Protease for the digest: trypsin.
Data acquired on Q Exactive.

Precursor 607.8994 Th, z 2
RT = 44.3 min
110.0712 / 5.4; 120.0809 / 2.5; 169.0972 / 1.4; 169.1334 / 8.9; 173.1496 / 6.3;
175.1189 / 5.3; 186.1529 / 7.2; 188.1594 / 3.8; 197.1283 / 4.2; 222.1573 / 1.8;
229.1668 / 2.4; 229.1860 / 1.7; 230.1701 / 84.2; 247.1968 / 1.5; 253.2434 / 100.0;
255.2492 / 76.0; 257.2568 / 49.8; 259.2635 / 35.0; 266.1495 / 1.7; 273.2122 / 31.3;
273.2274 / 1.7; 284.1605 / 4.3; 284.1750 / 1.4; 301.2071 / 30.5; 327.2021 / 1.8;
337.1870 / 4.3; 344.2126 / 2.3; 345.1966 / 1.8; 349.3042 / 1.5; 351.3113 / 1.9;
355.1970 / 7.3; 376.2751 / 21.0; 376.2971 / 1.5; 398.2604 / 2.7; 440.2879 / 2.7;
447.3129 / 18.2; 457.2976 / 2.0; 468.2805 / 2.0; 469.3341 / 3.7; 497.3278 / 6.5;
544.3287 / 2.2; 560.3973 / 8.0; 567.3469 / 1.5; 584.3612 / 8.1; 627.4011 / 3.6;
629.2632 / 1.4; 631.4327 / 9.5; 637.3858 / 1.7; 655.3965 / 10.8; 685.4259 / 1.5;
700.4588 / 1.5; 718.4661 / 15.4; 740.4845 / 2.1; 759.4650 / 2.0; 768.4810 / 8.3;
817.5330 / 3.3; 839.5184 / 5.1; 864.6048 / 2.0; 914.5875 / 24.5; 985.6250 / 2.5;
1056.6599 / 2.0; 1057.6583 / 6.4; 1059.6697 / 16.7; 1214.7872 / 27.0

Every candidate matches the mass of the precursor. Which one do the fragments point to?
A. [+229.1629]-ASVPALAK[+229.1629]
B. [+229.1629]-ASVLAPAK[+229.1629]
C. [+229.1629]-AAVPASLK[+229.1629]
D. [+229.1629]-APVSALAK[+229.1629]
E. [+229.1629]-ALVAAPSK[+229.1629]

D ([+229.1629]-APVSALAK[+229.1629]). Matched b and y ions by option: 10 for A, 6 for B, 4 for C, 14 for D and 4 for E.

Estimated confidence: 99%
Annotated peaks: 230.1701 whole tag, 273.2122 a1, 301.2071 b1, 1214.7872 parent, 914.5875 y7, 376.2751 y1, 447.3129 y2, 718.4661 y5, 655.3965 b5, 631.4327 y4, 768.4810 b6, 584.3612 b4, 560.3973 y3, 355.1970 internal-PVSA, 497.3278 b3, 839.5184 b7, 284.1605 internal-PVS, 469.3341 a3, 627.4011 a5, 817.5330 y6, 398.2604 b2, 740.4845 a6, 468.2805 internal-PVSAL, 637.3858 b5-18, 266.1495 internal-PVS-18, 700.4588 y5-18